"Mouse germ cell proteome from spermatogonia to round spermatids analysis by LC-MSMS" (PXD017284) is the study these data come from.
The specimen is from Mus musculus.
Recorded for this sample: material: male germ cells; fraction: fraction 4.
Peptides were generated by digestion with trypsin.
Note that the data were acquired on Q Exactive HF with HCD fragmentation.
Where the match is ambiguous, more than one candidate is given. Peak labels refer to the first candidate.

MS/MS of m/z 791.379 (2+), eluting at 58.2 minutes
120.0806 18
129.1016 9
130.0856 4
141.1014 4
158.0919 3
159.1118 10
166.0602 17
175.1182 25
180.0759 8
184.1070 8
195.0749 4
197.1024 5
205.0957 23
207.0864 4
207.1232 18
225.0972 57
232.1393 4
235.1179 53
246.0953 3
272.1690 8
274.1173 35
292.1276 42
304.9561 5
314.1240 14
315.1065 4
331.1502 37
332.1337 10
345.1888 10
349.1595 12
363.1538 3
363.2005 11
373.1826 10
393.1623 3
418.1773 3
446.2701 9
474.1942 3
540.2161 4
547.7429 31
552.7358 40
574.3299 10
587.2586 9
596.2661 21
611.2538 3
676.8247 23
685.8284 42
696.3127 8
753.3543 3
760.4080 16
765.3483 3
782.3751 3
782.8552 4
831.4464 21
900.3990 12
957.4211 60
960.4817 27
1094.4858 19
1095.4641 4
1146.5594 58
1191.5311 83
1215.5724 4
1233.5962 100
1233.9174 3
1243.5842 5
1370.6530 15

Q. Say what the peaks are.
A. 175.1182: y1 | 232.1393: y2 | 446.2701: y4 | 574.3299: y5 | 760.4080: y6 | 831.4464: y7 | 960.4817: y8 | 1146.5594: y9 | 1233.5962: y10 | 1370.6530: y11 | 685.8284: y11 2+ | 349.1595: b3 | 158.0919: y1-NH3 | 1215.5724: y10-H2O | 676.8247: y11-H2O 2+ | 195.0749: b2-NH3 | 331.1502: b3-H2O | 332.1337: b3-NH3 | 418.1773: b4-H2O | 184.1070: a2 | 782.3751: p-H2O 2+ | 782.8552: p-NH3 2+ | 474.1942: SWEA internal | 540.2161: HSWE internal

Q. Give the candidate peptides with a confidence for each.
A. NPHSWEAWQTLGR
Confidence: secure

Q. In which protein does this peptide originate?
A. Tetratricopeptide repeat protein 33 (Ttc33, Q9D6K7), residues 123 to 135.

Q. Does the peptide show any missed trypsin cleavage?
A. Zero.

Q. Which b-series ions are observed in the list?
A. b3.

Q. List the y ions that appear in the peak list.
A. y1, y2, y4, y5, y6, y7, y8, y9, y10 and y11.